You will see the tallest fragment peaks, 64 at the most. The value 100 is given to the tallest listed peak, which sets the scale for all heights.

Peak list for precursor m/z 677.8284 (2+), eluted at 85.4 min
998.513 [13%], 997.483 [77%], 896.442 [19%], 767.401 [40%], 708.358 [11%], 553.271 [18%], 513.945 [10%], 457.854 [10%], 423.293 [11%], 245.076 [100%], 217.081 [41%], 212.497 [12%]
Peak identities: {"a(2)+": 217.08, "b(2)+": 245.08, "y(5)+": 553.27, "y(7)+": 767.40, "y(8)+": 896.44, "y(9)+": 997.48}
Putative IDs:
#1 DEITETIFSGSR (prob. 90%)
PTMs: none; Molecular formula: C57H91N15O23; Monoisotopic mass: 1353.6412 Da; Matched intensity: 82%; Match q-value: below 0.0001; Precursor neutral mass: 1353.642 Da

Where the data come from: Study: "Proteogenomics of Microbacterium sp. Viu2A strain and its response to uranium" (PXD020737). The sample is from Microbacterium sp. The sample: strain: Viu2A. The digesting enzyme was trypsin. Data were collected on Q Exactive HF.